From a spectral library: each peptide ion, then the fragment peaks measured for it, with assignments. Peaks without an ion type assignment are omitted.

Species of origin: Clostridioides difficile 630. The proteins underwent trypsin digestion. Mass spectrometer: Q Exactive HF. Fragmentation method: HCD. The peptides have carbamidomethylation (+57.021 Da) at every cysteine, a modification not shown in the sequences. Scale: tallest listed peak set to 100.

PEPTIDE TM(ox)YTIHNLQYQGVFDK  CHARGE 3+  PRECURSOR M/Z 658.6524
• [110.072, 100] = immonium H
• [136.076, 84] = immonium Y
• [409.208, 78] = y3
• [129.103, 74] = y1-H2O
• [856.419, 65] = y7
• [249.091, 65] = b2
• [157.097, 65] = int GV
• [120.081, 59] = immonium F
• [565.299, 58] = y5
• [147.113, 54] = y1
• [262.140, 48] = y2
• [185.092, 45] = b2-CH4SO
• [130.087, 37] = y1-NH3
• [967.450, 35] = y8-NH3
• [675.342, 33] = y6-H2O
• [101.072, 29] = immonium Q
• [984.479, 28] = y8
• [674.833, 27] = y11^2+
• [676.333, 26] = y6-NH3
• [1211.603, 26] = y10
• [693.356, 23] = y6
• [439.196, 20] = b7^2+
• [1097.557, 20] = y9
• [252.109, 18] = int HN
• [251.151, 18] = int IH
• [863.435, 18] = y14^2+
• [292.129, 17] = int QY
Certainty: 99%

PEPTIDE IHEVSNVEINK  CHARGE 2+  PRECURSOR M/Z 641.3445
• [251.151, 100] = b2
• [1031.537, 77] = y9
• [186.124, 70] = int NV-CO
• [129.103, 63] = y1-H2O
• [584.802, 58] = y10^2+
• [380.193, 57] = b3
• [110.072, 55] = immonium H
• [261.156, 41] = y2
• [902.498, 37] = y8
• [147.113, 30] = y1
• [908.448, 28] = b8
• [223.155, 26] = a2
• [803.434, 25] = y7
• [214.119, 22] = int NV
• [374.239, 21] = y3
• [267.108, 18] = int HE
• [130.087, 17] = y1-NH3
• [503.288, 16] = y4
• [430.194, 14] = int EVSN
• [779.408, 13] = b7
• [343.162, 12] = int NVE
• [680.336, 12] = b6
• [102.055, 12] = immonium E
• [244.130, 10] = y2-NH3
• [479.261, 10] = b4
Certainty: 99%

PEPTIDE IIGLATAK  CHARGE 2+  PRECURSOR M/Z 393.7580
• [560.341, 100] = y6
• [199.181, 81] = a2
• [129.103, 53] = y1-H2O
• [147.113, 34] = y1
• [673.426, 27] = y7
• [319.198, 23] = y3
• [130.087, 20] = y1-NH3
• [218.150, 17] = y2
• [390.236, 16] = y4
• [200.140, 12] = y2-H2O
• [242.150, 10] = int GLA
• [227.176, 9] = b2
• [542.333, 9] = y6-H2O
• [343.197, 8] = int GLAT
Certainty: 99%

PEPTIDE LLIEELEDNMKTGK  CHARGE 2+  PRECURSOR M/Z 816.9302
• [227.176, 100] = b2
• [199.181, 88] = a2
• [243.134, 34] = int IE
• [1294.608, 30] = y11 iso1
• [922.430, 29] = y8
• [1035.518, 29] = y9
• [1293.604, 26] = y11
• [372.176, 26] = int IEE
• [1164.561, 24] = y10
• [305.187, 22] = y3
• [129.102, 22] = y1-H2O
• [793.388, 22] = y7
• [215.139, 20] = int IE-CO
• [678.358, 17] = y6
• [433.276, 16] = y4
• [1406.672, 15] = y12
• [485.263, 14] = int LIEE
• [204.135, 14] = y2
• [340.262, 13] = b3
• [704.350, 13] = y12^2+ iso1
• [147.113, 11] = y1
• [1276.580, 10] = y11-NH3
• [356.217, 10] = int LIE
• [703.846, 10] = y12^2+
• [1147.534, 10] = y10-NH3
• [598.345, 9] = b5
• [1275.592, 7] = y11-H2O
• [775.386, 7] = y7-H2O
Certainty: 99%